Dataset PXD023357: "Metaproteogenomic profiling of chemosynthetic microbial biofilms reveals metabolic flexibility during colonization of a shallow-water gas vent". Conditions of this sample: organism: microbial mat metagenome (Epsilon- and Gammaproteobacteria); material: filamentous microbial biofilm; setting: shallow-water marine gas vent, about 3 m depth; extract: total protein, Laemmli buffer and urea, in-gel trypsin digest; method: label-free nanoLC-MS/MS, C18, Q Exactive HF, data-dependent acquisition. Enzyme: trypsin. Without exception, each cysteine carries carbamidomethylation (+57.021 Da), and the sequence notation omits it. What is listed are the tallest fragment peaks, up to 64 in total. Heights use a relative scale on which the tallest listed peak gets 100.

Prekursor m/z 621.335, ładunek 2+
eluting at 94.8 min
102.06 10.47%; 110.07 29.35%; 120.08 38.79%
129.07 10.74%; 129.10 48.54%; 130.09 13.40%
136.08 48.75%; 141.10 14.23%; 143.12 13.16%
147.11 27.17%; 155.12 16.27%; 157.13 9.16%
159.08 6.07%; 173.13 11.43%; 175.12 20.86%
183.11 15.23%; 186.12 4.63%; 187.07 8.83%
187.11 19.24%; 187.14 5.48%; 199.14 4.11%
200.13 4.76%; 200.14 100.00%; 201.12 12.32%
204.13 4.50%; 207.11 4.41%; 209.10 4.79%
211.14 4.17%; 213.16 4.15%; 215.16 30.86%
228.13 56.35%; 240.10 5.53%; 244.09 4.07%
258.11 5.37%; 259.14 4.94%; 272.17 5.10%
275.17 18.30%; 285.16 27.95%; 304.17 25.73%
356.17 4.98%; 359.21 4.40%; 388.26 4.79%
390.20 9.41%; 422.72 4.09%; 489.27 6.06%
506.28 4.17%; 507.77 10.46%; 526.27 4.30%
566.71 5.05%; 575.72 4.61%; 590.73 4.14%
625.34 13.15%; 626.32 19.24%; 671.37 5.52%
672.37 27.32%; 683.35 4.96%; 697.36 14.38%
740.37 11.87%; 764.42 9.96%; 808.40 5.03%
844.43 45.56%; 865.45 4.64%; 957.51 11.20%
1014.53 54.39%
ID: NIGIFAHVDAGK
Estimated confidence: 99%
Formula: C56H88N16O16; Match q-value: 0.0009; Residues whose order the peaks leave open: N1-I2
Labelled peaks: 147.11 y(1) +K; 204.13 y(2) +G; 275.17 y(3) +A; 390.20 y(4) +D; 489.27 y(5) +V; 626.32 y(6) +H; 697.36 y(7) +A; 844.43 y(8) +F; 422.72 y(8)^2+; 957.51 y(9) +I; 1014.53 y(10) +G; 507.77 y(10)^2+; 228.13 b(2) +NI; 285.16 b(3) +G; 129.10 y(1)-18; 130.09 y(1)-17; 186.12 y(2)-18; 187.11 y(2)-17; 200.14 a(2); 129.07 int. AG; 159.08 int. DA-28; 187.07 int. DA; 209.10 int. AH; 244.09 int. DAG; 356.17 int. FAH; 110.07 imm. H; 120.08 imm. F